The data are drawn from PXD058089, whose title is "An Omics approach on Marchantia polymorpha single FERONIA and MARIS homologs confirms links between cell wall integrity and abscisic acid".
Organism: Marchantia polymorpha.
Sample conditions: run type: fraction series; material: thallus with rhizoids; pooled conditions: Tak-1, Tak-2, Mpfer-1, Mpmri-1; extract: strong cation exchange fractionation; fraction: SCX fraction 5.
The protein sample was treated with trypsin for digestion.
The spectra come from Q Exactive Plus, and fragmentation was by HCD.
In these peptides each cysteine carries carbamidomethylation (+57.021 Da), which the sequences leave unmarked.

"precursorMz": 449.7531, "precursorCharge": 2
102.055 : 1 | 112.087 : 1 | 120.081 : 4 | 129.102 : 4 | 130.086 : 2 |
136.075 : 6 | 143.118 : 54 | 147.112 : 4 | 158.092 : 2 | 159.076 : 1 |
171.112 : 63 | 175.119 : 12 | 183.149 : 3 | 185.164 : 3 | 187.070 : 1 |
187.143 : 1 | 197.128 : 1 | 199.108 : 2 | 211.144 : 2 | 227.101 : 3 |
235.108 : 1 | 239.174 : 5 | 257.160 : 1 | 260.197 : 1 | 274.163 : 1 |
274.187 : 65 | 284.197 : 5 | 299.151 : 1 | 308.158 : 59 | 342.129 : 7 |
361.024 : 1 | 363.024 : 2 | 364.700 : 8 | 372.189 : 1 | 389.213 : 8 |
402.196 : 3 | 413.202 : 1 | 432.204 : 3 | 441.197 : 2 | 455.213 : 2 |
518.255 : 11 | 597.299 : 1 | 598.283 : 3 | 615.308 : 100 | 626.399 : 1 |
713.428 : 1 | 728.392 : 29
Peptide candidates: {"AVLPEDVR": "almost certain"}
PTMs: none
Molecular formula: C39H67N11O13
Precursor error: -0.4 ppm
Share of listed intensity explained: 90%
Bond coverage: 6 of 7
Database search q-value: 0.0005
Source protein: Uncharacterized protein (AXG93_2402s1210, A0A176VUU0)
Peak labels:
102.055 : 1 "imm. E" | 112.087 : 1 "imm. R-NH3" | 120.081 : 4 "?" | 129.102 : 4 "?" | 130.086 : 2 "?" |
136.075 : 6 "?" | 143.118 : 54 "a2" | 147.112 : 4 "?" | 158.092 : 2 "y1-NH3" | 159.076 : 1 "?" |
171.112 : 63 "b2" | 175.119 : 12 "y1" | 183.149 : 3 "int LP-CO" | 185.164 : 3 "?" | 187.070 : 1 "?" |
187.143 : 1 "?" | 197.128 : 1 "?" | 199.108 : 2 "int PE-CO" | 211.144 : 2 "int LP" | 227.101 : 3 "int PE" |
235.108 : 1 "?" | 239.174 : 5 "?" | 257.160 : 1 "y2-NH3" | 260.197 : 1 "?" | 274.163 : 1 "?" |
274.187 : 65 "y2" | 284.197 : 5 "b3" | 299.151 : 1 "y5-H2O^2" | 308.158 : 59 "y5^2" | 342.129 : 7 "int PED" |
361.024 : 1 "?" | 363.024 : 2 "?" | 364.700 : 8 "y6^2" | 372.189 : 1 "y3-NH3" | 389.213 : 8 "y3" |
402.196 : 3 "?" | 413.202 : 1 "?" | 432.204 : 3 "?" | 441.197 : 2 "int PEDV" | 455.213 : 2 "int LPED" |
518.255 : 11 "y4" | 597.299 : 1 "y5-H2O" | 598.283 : 3 "y5-NH3" | 615.308 : 100 "y5" | 626.399 : 1 "?" |
713.428 : 1 "?" | 728.392 : 29 "y6"